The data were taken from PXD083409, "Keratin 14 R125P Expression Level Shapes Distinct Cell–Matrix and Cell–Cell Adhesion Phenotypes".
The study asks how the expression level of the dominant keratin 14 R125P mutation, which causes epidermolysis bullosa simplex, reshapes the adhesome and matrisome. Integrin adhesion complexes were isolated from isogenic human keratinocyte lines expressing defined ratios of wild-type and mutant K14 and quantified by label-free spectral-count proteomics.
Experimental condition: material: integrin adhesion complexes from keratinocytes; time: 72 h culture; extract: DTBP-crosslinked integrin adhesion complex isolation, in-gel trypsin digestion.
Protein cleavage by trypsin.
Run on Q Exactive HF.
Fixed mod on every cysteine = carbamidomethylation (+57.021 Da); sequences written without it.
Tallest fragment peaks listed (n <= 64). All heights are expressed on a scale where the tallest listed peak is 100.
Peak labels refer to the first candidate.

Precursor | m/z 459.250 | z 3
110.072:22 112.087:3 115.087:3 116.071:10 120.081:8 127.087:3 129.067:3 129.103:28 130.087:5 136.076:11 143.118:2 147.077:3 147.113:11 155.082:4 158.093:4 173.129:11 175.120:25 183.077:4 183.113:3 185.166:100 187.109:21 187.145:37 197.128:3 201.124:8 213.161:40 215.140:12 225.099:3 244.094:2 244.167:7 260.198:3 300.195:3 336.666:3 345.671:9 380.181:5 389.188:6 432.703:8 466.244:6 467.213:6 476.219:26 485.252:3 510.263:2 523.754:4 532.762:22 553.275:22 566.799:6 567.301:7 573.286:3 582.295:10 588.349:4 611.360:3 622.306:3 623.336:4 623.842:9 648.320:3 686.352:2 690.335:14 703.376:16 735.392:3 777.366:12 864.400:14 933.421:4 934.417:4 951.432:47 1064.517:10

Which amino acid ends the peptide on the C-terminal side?
R (arginine).

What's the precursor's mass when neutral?
The expression (m/z − 1.00728) × 3 evaluates to 1374.728 Da.

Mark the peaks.
y1 +R: 175.120
y3 +YQ: 466.244
y4 +S: 553.275
y5 +H: 690.335
y5^2: 345.671
y6 +S: 777.366
y6^2: 389.188
y7 +S: 864.400
y7^2: 432.703
y8 +S: 951.432
y8^2: 476.219
y9 +L: 1064.517
y9^2: 532.762
y10^2 +V: 582.295
b2 +VI: 213.161
y1-NH3: 158.093
y5-H2O^2: 336.666
y6-H2O^2: 380.181
y8-H2O: 933.421
y8-H2O^2: 467.213
y9-H2O^2: 523.754
y10-H2O^2: 573.286
a2: 185.166
LS-CO internal: 173.129
LS-H2O internal: 183.113
LS internal: 201.124
SH internal: 225.099
VLS internal: 300.195
immonium H: 110.072
immonium R-NH3: 112.087
immonium Y: 136.076
y8-H2O 13C: 934.417

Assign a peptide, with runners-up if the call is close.
VIVLSSSHSYQR (very strong, 99%)

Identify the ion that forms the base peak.
Ion: a2. m/z: 185.166. Corresponds to the first 2 residues (VI), charge 1+, minus CO.